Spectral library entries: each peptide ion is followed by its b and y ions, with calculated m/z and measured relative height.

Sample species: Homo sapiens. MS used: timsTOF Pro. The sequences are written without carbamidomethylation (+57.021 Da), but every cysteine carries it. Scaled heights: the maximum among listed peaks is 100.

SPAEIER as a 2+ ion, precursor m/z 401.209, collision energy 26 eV
304.162	69	y2
417.246	59	y3
546.288	100	y4
617.325	64	y5
627.298	50	b6
714.378	43	y6

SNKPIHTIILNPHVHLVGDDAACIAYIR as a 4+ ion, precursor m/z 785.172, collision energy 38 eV
389.714	46	b7^2+
398.213	100	y6^2+
451.266	36	y3
502.798	21	b9^2+
522.303	91	y4
540.314	46	b5
559.340	71	b10^2+
612.788	60	y11^2+
616.362	61	b11^2+
635.388	49	y5
733.417	49	b13^2+
778.421	36	b7
787.393	90	y14^2+
795.418	28	y6
866.455	59	y7
891.505	44	b8
908.023	65	b16^2+
953.983	51	y17^2+
957.557	39	b17^2+
1004.589	53	b9
1011.005	59	y18^2+
1052.519	34	y9
1067.547	54	y19^2+
1101.095	68	b20^2+
1124.089	29	y20^2+
1136.614	34	b21^2+
1172.132	51	b22^2+
1224.568	18	y11
1231.716	6	b11
1252.147	37	b23^2+
1299.684	23	y23^2+
1323.636	22	y12

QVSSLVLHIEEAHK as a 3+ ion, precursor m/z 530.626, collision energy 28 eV
284.172	100	y2
432.222	59	y7^2+
488.764	51	y8^2+
538.298	52	y9^2+
618.335	35	b11^2+
638.356	61	y11^2+
681.872	62	y12^2+
726.378	31	y6
863.437	14	y7
976.521	45	y8
1075.589	39	y9

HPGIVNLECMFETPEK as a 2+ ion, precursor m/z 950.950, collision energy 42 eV
373.208	66	y3
405.224	100	b4
504.293	24	b5
1041.438	12	y8
1170.481	53	y9
1283.565	37	y10
1666.781	32	y14

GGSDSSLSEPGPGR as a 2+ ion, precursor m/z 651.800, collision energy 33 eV
483.267	66	y5
491.173	67	b6
604.257	20	b7
612.310	100	y6
699.342	68	y7
812.426	78	y8
899.458	70	y9
917.385	68	b10
974.406	35	b11
986.490	58	y10
1101.517	34	y11

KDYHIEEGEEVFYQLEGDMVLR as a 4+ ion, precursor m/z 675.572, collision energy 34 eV
288.203	60	y2
387.271	38	y3
407.193	42	b3
410.205	46	y7^2+
466.747	100	y8^2+
518.312	69	y4
544.251	48	b4
615.767	50	b10^2+
633.339	46	y5
657.336	26	b5
665.302	29	b11^2+
690.360	67	y6
735.376	41	y12^2+
738.836	45	b12^2+
786.378	23	b6
819.403	62	y7
820.367	39	b13^2+
915.421	29	b7
932.487	75	y8
972.442	32	b8
1005.460	28	b16^2+
1060.546	26	y9
1091.484	40	b18^2+
1101.485	40	b9
1230.527	28	b10
1329.596	31	b11
1476.664	29	b12